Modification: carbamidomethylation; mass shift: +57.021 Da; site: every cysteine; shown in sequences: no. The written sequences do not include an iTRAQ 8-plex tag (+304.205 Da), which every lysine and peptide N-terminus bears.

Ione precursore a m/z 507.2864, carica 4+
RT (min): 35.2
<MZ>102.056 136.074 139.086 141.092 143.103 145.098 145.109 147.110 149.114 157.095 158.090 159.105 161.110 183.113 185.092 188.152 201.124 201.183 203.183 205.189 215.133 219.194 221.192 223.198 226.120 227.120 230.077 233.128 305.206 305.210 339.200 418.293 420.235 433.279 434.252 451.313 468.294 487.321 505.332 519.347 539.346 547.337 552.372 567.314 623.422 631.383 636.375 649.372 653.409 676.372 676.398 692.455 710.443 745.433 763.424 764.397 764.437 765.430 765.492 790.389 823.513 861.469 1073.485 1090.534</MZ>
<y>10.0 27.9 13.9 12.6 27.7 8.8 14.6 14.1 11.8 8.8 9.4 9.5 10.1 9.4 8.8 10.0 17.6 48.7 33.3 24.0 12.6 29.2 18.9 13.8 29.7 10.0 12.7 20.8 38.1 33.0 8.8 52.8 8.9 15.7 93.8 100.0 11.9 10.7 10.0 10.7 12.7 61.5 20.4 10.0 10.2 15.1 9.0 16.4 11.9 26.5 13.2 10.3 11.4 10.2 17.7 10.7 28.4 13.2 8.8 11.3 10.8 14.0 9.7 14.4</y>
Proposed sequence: ELENANDLLSATK (firm)
Modifications: only the fixed ones; Precursor mass error: -1.9 ppm; Cleavages seen: 9 of 12; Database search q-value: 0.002; Protein: Nucleoprotein TPR (TPR, A0ABI7WAT2); Organism: Felis catus; Neutral mass: 2025.116 Da
Identified fragments:
| m/z | ion |
|---|---|
| 102.056 | Imm-E |
| 305.210 | tag ion |
| 434.252 | b1 |
| 451.313 | y1 |
| 519.347 | a2 |
| 547.337 | b2 |
| 552.372 | y2 |
| 676.372 | b3 |
| 710.443 | y4 |
| 823.513 | y5 |
| 861.469 | b5 |
| 1073.485 | b7-NH3 |
| 1090.534 | b7 |

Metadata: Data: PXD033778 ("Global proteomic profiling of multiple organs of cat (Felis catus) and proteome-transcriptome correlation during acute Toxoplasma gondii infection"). The sample is from Felis catus. The sample: time: 7 days post-infection. The digesting enzyme was trypsin. Which instrument? TripleTOF 5600.